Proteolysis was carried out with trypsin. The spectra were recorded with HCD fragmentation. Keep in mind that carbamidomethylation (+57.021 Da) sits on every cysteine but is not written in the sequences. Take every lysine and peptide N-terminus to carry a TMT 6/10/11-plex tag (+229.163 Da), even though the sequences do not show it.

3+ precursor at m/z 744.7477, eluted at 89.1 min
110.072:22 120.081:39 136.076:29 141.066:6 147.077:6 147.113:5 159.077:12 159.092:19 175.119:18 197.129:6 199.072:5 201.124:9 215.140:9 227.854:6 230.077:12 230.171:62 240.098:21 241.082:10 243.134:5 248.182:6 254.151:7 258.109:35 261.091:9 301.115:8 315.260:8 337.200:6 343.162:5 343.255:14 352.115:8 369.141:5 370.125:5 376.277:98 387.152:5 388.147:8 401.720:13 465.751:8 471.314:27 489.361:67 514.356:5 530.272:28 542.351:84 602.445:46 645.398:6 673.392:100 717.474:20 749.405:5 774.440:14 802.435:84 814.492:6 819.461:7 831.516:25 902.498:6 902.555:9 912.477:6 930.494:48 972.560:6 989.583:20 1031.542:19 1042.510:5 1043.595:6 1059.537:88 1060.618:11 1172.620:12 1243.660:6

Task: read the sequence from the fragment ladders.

Charge 3+ and m/z 744.7477 put the neutral mass of the precursor at 2231.221 Da.

y series, read from the C-terminus, starting from water plus a proton (19.018):
y1 376.277: +357.259 = K(+229.16)
y2 489.361: +113.084 = L/I
y3 602.445: +113.084 = L/I
y4 717.474: +115.029 = D
y5 831.516: +114.042 = N
y6 902.555: +71.039 = A
y7 989.583: +87.028 = S
y8 1060.618: +71.035 = A
How far from the last y ion to MH+? 1171.61 = a gap of unknown composition

b ions, from the N-terminus, starting at a proton (1.007):
b1 343.255: +342.248 = L/I with the terminal +229.16
b2 471.314: +128.059 = Q
b3 542.351: +71.037 = A
b4 673.392: +131.041 = M
b5 802.435: +129.043 = E
b6 930.494: +128.059 = Q
b7 1059.537: +129.043 = E
b8 1172.620: +113.083 = L/I
b9 1243.660: +71.040 = A

IQAMEQELASANDLLK is the matched peptide, and its calculated mass is 2231.224 Da. The mass differences alone cannot distinguish L from I.

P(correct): 0.99
Fragment matches: b4 (673.392), y1 (376.277), b7 (1059.537), b3 (542.351), b5 (802.435), y2 (489.361), tag ion (230.171), b6 (930.494), y3 (602.445), EQ internal (258.109), b2 (471.314), y5 (831.516), EQ-H2O internal (240.098), y7 (989.583), y4 (717.474), a7 (1031.542), b1 (343.255), a5 (774.440), ND internal (230.077), b8 (1172.620), AS internal (159.077), y8 (1060.618), ME internal (261.091), EL-CO internal (215.140), y6 (902.555), AND internal (301.115), SAND internal (388.147), a1 (315.260), a6 (902.498), y8-NH3 (1043.595), b9 (1243.660), b6-H2O (912.477), AS-H2O internal (141.066), y5-NH3 (814.492), a4 (645.398), y7-NH3 (972.560), a3 (514.356), EQE internal (387.152), b7-NH3 (1042.510), EL internal (243.134), EQE-H2O internal (369.141), NDL internal (343.162)